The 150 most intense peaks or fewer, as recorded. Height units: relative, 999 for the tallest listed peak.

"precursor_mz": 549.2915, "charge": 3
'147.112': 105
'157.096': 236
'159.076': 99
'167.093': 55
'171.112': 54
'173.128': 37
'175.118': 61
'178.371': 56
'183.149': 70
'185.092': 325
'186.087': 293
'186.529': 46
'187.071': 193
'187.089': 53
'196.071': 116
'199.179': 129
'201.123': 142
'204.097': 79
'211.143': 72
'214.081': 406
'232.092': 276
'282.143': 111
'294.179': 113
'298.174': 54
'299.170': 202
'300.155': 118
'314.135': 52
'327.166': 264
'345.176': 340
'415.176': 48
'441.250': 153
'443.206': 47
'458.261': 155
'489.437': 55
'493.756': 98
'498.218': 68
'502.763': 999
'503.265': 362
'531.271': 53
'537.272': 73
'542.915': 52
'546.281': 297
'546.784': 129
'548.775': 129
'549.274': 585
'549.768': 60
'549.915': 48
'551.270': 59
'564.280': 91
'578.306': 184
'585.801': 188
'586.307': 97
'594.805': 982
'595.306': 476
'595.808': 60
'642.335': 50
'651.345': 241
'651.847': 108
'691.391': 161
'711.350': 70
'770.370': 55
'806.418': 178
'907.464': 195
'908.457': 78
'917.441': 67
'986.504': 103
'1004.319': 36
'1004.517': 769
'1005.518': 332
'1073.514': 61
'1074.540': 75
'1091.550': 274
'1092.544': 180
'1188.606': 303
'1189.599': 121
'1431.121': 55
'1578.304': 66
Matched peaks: 147.11 y1 +K, 294.18 y2 +F, 441.25 y3 +F, 578.31 y4 +H, 691.39 y5 +L, 806.42 y6 +D, 907.46 y7 +T, 1004.52 y8 +P, 502.76 y8^2, 1091.55 y9 +S, 546.28 y9^2, 1188.61 y10 +P, 594.81 y10^2, 651.35 y11^2 +L, 232.09 b2 +[Carbamidomethyl]-SS, 345.18 b3 +L, 458.26 b4 +L, 986.50 y8-H2O, 493.76 y8-H2O^2, 537.27 y9-H2O^2, 585.80 y10-H2O^2, 214.08 b2-H2O, 327.17 b3-H2O, 204.10 a2, 157.10 internal PS-CO, 173.13 internal SL-CO, 183.15 internal LP-CO, 185.09 internal PS, 201.12 internal SL, 211.14 internal LP, 282.14 internal PSP, 298.17 internal LPS, 314.14 internal PTD, 498.22 internal PSPTD, 564.28 internal PTDLH, 503.27 y8^2 isotope, 546.78 y9^2 isotope, 586.31 y10-H2O^2 isotope, 595.31 y10^2 isotope, 595.81 y10^2 2nd isotope, 651.85 y11^2 isotope, 1005.52 y8 isotope, 1092.54 y9 isotope, 1189.60 y10 isotope
Ranking:
- [Carbamidomethyl]-SSLLPSPTDLHFFK [likely, 75%]
Observed mass: 1644.853 Da

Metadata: Taxonomy: Arabidopsis thaliana. The enzyme used for digestion was trypsin.